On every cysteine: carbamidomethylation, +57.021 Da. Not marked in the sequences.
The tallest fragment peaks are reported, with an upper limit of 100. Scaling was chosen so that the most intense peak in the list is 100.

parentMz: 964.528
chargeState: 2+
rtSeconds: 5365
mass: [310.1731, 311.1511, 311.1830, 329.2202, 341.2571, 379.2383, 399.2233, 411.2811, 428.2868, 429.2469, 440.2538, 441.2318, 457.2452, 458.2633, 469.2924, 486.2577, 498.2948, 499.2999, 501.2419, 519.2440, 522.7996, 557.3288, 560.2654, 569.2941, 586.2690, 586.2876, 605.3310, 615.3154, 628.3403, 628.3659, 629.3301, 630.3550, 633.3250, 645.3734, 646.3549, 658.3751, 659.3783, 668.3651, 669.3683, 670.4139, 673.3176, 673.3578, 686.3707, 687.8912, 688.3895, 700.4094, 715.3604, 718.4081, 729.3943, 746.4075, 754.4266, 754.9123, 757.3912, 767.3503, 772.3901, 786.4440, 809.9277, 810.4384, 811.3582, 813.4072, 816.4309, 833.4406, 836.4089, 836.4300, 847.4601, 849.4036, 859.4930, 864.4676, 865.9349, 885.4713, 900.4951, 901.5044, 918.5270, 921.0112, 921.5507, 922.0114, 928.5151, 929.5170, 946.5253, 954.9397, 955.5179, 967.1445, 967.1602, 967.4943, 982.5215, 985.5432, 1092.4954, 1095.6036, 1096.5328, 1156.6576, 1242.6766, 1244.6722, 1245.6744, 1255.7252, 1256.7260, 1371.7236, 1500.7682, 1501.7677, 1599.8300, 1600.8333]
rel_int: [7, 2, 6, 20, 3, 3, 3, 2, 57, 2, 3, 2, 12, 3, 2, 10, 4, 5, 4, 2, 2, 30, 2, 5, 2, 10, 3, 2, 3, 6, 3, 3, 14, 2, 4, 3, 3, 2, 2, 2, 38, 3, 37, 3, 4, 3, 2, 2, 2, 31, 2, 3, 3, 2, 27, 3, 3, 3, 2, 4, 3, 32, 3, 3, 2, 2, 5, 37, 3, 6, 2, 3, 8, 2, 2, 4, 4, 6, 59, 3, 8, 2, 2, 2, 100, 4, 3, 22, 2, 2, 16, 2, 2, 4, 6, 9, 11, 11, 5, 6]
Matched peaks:
y2 310.1731
y3 457.2452
y4 586.2876
y5 673.3176
y6 772.3901
y7 885.4713
y8 982.5215
y9 1095.6036
y10 1242.6766
y11 1371.7236
y12 1500.7682
y13 1599.8300
y14^2+ 864.4676
y15^2+ 921.0112
b3 329.2202
b4 428.2868
b5 557.3288
b6 686.3707
b7 833.4406
b8 946.5253
b10 1156.6576
b11 1255.7252
b11^2+ 628.3659
b14^2+ 809.9277
b6-18 668.3651
b8-18 928.5151
a6 658.3751
a8 918.5270
precursor-18^2+ 955.5179
int. LKV 341.2571
int. KVEE 486.2577
int. EEFL 519.2440
int. PIVSEF 673.3578
y12 M+1 1501.7677
y13 M+1 1600.8333
Assignment: SLKVEEFLPIVSEFYK 50%; or SIKVEEFLPIVSEFYK 50%
Mass alone cannot separate the I and L versions.

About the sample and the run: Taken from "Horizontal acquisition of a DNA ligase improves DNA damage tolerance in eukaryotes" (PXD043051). The sample material stems from Adineta vaga. The protein sample was treated with trypsin for digestion. Measured on timsTOF Pro.